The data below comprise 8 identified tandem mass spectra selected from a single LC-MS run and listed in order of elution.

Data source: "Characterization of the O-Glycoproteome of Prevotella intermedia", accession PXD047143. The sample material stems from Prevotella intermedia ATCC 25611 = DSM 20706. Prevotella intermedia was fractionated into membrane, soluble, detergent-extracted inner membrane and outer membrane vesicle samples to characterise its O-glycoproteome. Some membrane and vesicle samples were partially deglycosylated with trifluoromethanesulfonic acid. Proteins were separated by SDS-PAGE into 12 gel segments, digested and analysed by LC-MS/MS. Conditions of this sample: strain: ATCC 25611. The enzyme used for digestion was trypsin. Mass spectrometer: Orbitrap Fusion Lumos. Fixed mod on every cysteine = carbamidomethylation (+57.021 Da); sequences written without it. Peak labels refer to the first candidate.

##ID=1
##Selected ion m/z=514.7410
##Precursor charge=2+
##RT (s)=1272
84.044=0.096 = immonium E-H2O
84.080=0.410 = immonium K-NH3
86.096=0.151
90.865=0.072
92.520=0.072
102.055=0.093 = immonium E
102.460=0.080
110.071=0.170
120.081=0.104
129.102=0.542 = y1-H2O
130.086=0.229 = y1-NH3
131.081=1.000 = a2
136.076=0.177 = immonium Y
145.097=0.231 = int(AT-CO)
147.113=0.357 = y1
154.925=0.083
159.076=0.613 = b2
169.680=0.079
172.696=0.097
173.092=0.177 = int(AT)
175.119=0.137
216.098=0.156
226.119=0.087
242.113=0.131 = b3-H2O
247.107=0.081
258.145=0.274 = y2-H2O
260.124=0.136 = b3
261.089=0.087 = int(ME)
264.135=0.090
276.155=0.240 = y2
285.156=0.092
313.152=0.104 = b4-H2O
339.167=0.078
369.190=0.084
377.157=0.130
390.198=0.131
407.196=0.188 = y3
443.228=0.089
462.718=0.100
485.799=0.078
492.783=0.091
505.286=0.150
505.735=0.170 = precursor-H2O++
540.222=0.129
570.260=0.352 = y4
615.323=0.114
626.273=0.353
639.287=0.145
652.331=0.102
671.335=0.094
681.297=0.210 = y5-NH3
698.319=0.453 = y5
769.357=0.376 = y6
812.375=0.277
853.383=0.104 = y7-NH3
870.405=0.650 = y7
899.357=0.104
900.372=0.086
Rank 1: SATAQYMEK
Confidence in the match: 99%
PTMs: none
Error: +2.9 ppm
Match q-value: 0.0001
Residues whose order the peaks leave open: S1-A2

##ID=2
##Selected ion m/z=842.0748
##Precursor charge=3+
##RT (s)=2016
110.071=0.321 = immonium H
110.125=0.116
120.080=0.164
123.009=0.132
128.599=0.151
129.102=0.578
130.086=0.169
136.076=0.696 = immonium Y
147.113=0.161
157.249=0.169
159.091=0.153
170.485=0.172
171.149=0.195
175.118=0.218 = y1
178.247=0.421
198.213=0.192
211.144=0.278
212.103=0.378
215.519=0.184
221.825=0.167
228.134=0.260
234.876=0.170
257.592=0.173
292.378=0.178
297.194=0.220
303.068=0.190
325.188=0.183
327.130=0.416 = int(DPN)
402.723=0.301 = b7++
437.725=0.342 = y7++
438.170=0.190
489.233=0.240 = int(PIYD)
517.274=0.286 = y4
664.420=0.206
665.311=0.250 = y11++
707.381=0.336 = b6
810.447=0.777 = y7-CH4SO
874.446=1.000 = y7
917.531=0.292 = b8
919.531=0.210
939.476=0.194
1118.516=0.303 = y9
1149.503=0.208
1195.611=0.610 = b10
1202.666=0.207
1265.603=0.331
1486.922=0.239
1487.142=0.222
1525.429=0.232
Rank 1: KHEIQAPIYDPNDEPLM(ox)DNIR
Confidence in the match: 90%
PTMs: oxidation on M17
Error: -1.5 ppm
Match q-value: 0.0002
Residues whose order the peaks leave open: K1-A6, Y9-D10, P11-N12, D13-E14, P15-M17, D18-I20

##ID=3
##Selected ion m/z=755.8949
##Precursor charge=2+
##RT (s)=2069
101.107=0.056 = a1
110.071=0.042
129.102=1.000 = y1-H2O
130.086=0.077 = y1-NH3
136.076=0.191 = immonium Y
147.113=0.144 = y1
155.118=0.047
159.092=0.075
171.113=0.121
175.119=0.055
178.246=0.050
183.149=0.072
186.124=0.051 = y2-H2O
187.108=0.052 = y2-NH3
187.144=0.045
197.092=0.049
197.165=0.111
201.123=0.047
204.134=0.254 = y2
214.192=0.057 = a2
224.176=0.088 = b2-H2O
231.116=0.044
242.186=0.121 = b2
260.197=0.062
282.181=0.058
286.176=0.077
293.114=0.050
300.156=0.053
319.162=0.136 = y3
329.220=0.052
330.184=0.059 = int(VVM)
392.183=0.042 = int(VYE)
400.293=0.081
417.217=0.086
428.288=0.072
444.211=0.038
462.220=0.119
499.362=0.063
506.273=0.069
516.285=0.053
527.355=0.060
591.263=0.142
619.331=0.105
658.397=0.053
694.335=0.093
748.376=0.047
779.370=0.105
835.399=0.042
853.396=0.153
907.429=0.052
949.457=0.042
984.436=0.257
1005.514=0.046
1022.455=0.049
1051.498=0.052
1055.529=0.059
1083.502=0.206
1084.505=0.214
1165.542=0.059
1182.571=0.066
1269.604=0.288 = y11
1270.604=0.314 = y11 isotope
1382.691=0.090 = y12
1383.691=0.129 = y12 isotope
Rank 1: KLTVVMVYEEDGK
Confidence in the match: 90%
PTMs: none
Error: +0.2 ppm
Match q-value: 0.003
Residues whose order the peaks leave open: T3-E10

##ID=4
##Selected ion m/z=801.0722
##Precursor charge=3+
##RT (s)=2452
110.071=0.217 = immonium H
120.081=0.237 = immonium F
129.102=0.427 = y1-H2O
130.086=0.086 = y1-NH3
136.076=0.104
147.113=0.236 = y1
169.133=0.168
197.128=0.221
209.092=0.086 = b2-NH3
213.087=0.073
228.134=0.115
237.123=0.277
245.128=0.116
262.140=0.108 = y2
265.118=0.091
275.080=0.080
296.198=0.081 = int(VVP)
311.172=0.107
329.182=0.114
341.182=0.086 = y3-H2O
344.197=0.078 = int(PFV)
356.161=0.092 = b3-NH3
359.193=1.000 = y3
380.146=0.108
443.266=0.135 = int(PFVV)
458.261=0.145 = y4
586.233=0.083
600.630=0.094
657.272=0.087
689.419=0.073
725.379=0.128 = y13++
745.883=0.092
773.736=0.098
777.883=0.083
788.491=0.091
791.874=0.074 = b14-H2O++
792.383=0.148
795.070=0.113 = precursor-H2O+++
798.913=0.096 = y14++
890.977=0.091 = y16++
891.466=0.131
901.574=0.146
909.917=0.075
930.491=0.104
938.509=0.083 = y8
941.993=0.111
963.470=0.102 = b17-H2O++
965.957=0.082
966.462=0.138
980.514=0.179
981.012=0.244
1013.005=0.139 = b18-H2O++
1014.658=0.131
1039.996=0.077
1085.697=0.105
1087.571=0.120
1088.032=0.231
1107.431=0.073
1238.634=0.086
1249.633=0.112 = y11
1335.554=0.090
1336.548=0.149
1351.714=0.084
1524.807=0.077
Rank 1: QPFM(ox)TALFTVSSHHPFVVPDK
Confidence in the match: 90%
PTMs: oxidation on M4
Error: +0.5 ppm
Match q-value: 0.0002
Residues whose order the peaks leave open: Q1-T5, A6-L7, T9-V10, S11-H13, H14-V17
Probably mixed in: NCNQAIIVASIATVK, charge 2, m/z 801.44; its peaks: b2 275.080, y7 689.419, y8 788.491, y9 901.574, y10 1014.658, y11 1085.697

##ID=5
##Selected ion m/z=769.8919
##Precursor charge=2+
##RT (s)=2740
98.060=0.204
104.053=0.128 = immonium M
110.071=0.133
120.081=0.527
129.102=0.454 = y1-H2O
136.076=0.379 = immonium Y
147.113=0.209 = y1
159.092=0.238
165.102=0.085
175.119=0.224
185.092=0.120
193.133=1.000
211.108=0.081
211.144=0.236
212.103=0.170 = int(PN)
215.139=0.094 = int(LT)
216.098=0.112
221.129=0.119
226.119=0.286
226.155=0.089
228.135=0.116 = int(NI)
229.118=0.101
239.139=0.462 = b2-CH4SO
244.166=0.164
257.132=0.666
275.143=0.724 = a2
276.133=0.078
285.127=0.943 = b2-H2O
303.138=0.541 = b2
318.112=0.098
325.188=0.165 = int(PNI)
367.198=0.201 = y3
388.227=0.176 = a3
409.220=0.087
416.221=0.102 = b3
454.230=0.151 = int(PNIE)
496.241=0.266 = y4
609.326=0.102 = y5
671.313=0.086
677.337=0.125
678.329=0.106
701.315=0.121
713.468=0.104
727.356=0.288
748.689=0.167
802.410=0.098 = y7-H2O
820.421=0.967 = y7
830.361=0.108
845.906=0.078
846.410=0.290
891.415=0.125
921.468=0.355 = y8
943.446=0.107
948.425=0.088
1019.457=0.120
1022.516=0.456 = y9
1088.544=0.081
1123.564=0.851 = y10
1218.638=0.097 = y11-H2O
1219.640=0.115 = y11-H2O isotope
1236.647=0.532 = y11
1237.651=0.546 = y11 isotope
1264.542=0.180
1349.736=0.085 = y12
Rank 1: (ac)-M(ox)ILTTTPNIEGYK
Confidence in the match: 99%
PTMs: acetylation on the N-terminus and oxidation on M1
Error: -0.4 ppm
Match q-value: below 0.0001
Residues whose order the peaks leave open: P7-N8, G11-Y12

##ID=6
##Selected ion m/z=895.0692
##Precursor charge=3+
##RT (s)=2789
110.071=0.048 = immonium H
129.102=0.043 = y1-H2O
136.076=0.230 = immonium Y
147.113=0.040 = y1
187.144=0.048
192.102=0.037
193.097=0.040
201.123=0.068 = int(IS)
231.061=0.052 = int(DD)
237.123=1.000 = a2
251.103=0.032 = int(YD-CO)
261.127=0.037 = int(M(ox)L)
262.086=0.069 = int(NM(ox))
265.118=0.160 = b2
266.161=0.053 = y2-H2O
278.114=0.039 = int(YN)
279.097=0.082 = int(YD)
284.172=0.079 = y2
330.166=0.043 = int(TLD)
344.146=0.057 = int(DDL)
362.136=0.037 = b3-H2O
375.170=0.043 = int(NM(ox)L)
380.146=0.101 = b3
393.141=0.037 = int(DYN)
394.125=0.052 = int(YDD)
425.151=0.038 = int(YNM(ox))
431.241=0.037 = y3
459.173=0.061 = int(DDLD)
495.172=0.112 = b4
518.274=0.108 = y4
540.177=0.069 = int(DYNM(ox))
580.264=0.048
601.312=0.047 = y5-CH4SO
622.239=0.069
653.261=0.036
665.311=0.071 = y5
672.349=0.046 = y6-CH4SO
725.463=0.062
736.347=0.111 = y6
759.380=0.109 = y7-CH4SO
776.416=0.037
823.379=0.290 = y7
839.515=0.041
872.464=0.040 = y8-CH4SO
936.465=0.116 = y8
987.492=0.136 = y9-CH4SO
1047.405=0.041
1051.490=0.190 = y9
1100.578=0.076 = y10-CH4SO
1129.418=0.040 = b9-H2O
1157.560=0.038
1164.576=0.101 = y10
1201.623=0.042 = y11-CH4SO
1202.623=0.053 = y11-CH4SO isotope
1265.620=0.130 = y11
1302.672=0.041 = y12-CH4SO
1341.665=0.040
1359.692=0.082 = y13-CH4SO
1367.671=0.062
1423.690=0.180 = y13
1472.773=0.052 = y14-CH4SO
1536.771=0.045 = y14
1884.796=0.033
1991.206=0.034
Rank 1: TYDDLDYNM(ox)LGTTLDISAM(ox)SFHK
Confidence in the match: 99%
PTMs: oxidation on M9 and oxidation on M19
Error: +1.1 ppm
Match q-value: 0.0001
Residues whose order the peaks leave open: T1-Y2, L5-M9, G11-T12

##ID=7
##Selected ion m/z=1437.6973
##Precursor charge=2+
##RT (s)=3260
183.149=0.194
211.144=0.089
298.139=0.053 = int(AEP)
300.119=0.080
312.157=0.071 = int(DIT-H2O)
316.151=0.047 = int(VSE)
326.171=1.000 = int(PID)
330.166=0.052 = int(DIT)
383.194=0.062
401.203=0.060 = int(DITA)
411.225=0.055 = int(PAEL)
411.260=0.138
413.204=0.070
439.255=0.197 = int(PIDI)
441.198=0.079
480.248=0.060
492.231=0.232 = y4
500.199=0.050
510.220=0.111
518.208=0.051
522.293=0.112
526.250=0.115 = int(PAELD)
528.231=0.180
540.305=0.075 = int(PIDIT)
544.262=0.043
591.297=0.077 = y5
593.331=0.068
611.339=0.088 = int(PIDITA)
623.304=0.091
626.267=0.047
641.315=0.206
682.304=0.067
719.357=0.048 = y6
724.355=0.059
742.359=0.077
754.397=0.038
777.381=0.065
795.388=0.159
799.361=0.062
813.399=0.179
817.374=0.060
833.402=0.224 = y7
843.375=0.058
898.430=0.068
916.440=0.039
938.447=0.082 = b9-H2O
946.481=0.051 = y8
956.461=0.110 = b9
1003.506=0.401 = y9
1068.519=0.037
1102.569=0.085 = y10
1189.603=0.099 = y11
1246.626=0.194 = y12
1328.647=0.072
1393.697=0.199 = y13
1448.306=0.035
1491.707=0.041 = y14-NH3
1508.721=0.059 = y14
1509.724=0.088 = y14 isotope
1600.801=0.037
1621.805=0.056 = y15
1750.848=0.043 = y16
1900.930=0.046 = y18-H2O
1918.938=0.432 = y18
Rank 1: SEPIDITAEPAELDFGSVGINQVSEEK
Confidence in the match: 95%
PTMs: none
Error: -0.6 ppm
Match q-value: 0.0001
Residues whose order the peaks leave open: S1-E9, P10-A11, S24-K27

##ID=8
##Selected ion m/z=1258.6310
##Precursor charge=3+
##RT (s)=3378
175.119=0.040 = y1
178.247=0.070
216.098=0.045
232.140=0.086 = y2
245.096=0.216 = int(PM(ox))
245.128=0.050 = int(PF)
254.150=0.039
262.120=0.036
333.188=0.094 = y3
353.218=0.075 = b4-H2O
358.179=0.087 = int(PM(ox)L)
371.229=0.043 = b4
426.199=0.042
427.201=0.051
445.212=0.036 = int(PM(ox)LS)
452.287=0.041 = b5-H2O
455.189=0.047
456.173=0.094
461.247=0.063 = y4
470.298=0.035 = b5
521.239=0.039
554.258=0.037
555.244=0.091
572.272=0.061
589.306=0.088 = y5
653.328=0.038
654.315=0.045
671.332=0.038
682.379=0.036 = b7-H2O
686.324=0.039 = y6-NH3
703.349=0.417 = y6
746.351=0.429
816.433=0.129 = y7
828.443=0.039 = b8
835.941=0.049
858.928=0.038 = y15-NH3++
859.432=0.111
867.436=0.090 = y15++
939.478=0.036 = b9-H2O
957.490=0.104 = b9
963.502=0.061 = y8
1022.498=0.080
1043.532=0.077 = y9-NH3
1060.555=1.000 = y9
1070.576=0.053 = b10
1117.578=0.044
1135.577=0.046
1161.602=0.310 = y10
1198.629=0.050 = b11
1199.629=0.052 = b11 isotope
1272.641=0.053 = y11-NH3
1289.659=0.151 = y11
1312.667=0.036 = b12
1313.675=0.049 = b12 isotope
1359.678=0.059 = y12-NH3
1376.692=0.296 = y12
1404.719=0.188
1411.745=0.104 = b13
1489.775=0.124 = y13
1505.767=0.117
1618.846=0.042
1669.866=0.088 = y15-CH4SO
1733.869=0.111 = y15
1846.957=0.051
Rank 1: VGLTVTEQELQNVLNEGTDPM(ox)LSQTPFINQQTGR
Confidence in the match: 99%
PTMs: oxidation on M21
Error: +3.5 ppm
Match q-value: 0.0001
Residues whose order the peaks leave open: V1-T4, T6-Q8, L14-D19, P20-M21
Probably mixed in: QSAADVVLDITPTAIYLPQMGGEK, charge 2, m/z 1259.14; its peaks: b2 216.098, y5 521.239, b6 572.272, b7 671.332, y7 746.351, y8 859.432, y9 1022.498, y10 1135.577, y13 1404.719, y14 1505.767, y15 1618.846, y17 1846.957